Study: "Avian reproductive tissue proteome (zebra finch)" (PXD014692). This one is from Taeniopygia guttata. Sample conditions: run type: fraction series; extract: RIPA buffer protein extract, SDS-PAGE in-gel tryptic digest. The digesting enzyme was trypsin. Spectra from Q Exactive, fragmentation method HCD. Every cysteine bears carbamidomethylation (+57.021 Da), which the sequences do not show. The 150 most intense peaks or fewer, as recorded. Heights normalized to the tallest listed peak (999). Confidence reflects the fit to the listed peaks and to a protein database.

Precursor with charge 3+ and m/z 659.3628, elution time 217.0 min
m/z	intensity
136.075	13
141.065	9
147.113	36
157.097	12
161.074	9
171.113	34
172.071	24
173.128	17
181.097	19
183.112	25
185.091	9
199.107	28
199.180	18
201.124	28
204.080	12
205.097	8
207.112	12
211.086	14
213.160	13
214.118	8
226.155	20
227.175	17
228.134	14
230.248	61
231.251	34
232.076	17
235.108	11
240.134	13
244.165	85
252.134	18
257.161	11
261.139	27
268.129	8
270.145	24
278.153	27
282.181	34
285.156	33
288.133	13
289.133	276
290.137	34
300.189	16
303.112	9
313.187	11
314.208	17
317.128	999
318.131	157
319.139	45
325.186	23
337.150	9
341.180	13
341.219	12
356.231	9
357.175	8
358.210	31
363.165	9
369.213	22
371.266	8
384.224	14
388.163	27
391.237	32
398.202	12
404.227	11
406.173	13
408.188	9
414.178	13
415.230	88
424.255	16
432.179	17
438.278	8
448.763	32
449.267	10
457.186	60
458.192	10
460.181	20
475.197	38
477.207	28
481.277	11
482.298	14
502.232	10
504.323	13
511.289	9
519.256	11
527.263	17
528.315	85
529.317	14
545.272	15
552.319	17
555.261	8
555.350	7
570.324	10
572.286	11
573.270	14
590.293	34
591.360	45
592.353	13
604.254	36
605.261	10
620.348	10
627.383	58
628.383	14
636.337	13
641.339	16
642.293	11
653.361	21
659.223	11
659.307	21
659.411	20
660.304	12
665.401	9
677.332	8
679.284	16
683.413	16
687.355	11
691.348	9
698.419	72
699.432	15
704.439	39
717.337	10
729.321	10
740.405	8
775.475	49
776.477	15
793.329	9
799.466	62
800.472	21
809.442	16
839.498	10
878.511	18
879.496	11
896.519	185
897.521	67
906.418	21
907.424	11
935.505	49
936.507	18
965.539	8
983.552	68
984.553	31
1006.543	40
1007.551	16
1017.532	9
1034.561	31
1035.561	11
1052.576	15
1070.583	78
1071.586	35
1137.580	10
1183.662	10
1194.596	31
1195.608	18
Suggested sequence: ISVVGVGAVGMACAISILMK
Match probability: 90%
Lower-ranked matches: -
Modified residues: only the fixed ones
Molecular formula: C86H154N22O24S3
Theoretical neutral mass: 1975.0668 Da
Mass error: -0.1 ppm
Source protein: L-lactate dehydrogenase (LOC100223914, A0A674H468)
Species: Taeniopygia guttata
Precursor neutral mass: 1975.067 Da
Order taken from the database: I1-S2, V4-V6, G7-A8
Fragment matches:
- y1, 147.113
- a2, 173.128
- b2-H2O, 183.112
- b2, 201.124
- y2, 278.153
- b3-H2O, 282.181
- b3, 300.189
- y3, 391.237
- y4, 504.323
- b6, 555.350
- y5, 591.360
- precursor-H2O+++, 653.361
- b8-H2O, 665.401
- b8, 683.413
- y6, 704.439
- y7, 775.475
- y7 13C, 776.477
- b10, 839.498
- y8, 935.505
- y8 13C, 936.507
- y9, 1006.543
- y9 13C, 1007.551
- y10, 1137.580
- y11, 1194.596
- y11 13C, 1195.608